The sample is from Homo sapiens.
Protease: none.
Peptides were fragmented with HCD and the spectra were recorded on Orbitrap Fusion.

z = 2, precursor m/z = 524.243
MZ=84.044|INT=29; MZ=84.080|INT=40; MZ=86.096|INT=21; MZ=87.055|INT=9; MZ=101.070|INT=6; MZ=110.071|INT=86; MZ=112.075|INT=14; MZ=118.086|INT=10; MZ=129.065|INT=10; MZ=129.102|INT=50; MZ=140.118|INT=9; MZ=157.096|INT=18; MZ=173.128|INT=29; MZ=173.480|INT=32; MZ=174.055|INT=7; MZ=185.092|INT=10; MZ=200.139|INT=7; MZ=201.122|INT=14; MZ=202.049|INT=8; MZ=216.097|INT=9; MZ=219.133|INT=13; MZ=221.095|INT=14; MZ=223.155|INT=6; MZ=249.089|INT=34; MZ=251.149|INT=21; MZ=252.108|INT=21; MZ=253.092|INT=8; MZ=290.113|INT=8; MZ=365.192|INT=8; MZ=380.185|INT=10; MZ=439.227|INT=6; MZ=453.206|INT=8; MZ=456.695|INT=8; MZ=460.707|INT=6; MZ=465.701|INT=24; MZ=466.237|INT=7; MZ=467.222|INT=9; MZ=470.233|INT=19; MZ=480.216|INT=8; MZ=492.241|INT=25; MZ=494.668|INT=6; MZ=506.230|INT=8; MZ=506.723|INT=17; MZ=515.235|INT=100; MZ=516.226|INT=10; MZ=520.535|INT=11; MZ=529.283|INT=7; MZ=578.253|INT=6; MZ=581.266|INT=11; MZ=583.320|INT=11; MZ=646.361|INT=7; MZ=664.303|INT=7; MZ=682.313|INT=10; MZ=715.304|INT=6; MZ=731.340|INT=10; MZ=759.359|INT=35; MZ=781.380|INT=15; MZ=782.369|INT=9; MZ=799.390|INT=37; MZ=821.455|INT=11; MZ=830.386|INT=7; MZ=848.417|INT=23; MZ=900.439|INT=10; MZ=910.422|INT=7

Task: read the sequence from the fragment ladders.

Converting the precursor at m/z 524.243 (2+) to neutral mass gives 1046.471 Da.

Starting from water plus a proton (19.018), the y series reads from the C-terminus:
y1 118.086: +99.068 = V
y2 219.133: +101.047 = T
y4 470.233: +251.100 = a gap that may be H + N (this step gives no order)
y5 583.320: +113.087 = L/I
y7 799.390: +216.070 = a gap that may be D + T, or E + S (this step gives no order)
y8 900.439: +101.049 = T
Remaining mass between the last y ion and MH+: 147.04 = M(+15.99)

The b-ion series, read from the N-terminus, with a start of 1.007 (one proton):
b2 249.089: +248.082 = a gap that may be M(+15.99) + T (this step gives no order)
b? 715.304: +466.215 = an unread stretch
End of the b ladder to MH+ - H2O: 314.16 = a gap that may be K + W (this step gives no order)

The complement of y 470.233 lies 137.05 from b 715.304: H
The complement of y 219.133 lies 114.05 from b 715.304: N

Result: M(ox)T<216.070>LHNTV, incomplete where a mass is shown. Leu and Ile weigh the same, so both are written L.

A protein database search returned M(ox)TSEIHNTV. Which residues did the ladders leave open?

Gap 216.070 -> SE (216.075)
Whole peptide: calculated 1046.470 Da, measured 1046.471.

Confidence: very high
Annotated peaks: 118.086 y_1, 219.133 y_2, 470.233 y_4, 583.320 y_5, 799.390 y_7, 900.439 y_8, 249.089 b_2, 715.304 b_6, 465.701 b_8++, 201.122 y_2-H2O, 453.206 y_4-NH3, 781.380 y_7-H2O, 782.369 y_7-NH3, 185.092 b_2-CH4SO, 456.695 b_8-H2O++, 221.095 a_2, 492.241 precursor-CH4SO++, 515.235 precursor-H2O++, 216.097 int. NT, 223.155 int. IH-CO, 251.149 int. IH, 252.108 int. HN, 365.192 int. IHN, 466.237 int. IHNT, 467.222 int. SEIH, 84.044 immonium E-H2O, 86.096 immonium L/I, 87.055 immonium N, 110.071 immonium H